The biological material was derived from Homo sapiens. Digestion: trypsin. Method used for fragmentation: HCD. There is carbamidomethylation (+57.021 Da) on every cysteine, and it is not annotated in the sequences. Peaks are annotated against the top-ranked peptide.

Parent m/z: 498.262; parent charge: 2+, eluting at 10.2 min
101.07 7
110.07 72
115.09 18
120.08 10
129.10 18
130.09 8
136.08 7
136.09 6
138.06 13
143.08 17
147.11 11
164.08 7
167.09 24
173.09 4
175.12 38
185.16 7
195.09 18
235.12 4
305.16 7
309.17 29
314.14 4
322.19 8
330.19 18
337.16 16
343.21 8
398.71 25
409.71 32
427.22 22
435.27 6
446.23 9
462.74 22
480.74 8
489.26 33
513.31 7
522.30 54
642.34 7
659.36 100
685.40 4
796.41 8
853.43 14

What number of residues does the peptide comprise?
Residues: 9.

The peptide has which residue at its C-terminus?
R = arginine.

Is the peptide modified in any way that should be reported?
No, there is none to report.

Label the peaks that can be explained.
y1 = 175.12, y2 = 322.19, y3 = 435.27, y4 = 522.30, y5 = 659.36, y5^2 = 330.19, y6^2 = 398.71, y7 = 853.43, y7^2 = 427.22, y8^2 = 462.74, b2 = 143.08, b4 = 337.16, y2-NH3 = 305.16, y5-NH3 = 642.34, a2 = 115.09, a4 = 309.17, precursor-H2O^2 = 489.26, internal-GH-CO = 167.09, internal-GH = 195.09, Imm-H = 110.07, Imm-F = 120.08

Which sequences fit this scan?
  AAGHHSLFR, 0.99

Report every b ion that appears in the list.
b2 and b4.

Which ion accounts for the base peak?
Peak at m/z 659.36, assigned y5: the last 5 residues (HSLFR), charge 1+.